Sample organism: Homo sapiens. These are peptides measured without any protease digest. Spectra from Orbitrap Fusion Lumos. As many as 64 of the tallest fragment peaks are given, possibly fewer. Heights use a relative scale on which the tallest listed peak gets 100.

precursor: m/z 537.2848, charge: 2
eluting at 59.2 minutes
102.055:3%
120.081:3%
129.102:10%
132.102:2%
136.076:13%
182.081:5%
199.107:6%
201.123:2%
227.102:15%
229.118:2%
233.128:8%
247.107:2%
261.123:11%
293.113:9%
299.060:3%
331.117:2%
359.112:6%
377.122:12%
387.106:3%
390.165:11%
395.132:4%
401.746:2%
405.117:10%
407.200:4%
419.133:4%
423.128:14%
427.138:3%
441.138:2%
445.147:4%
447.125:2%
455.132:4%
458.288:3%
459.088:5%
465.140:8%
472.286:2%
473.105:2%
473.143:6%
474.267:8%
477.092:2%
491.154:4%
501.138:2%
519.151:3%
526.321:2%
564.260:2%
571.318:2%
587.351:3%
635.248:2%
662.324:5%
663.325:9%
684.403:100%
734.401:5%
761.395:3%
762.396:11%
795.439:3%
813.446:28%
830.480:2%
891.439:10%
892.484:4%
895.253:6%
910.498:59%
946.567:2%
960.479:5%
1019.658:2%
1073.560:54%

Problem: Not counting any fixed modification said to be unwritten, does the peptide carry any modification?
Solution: No modifications to list.

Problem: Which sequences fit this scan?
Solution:
* YPEPLGERL, very strong

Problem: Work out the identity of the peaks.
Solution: E immonium 102.055, y1 132.102, Y immonium 136.076, internal PE-CO 199.107, internal PE 227.102, a2 233.128, b2 261.123, b3 390.165, y4 474.267, y5 587.351, y6 684.403, y7-H2O 795.439, y7 813.446, y8-H2O 892.484, y8 910.498, precursor 1073.560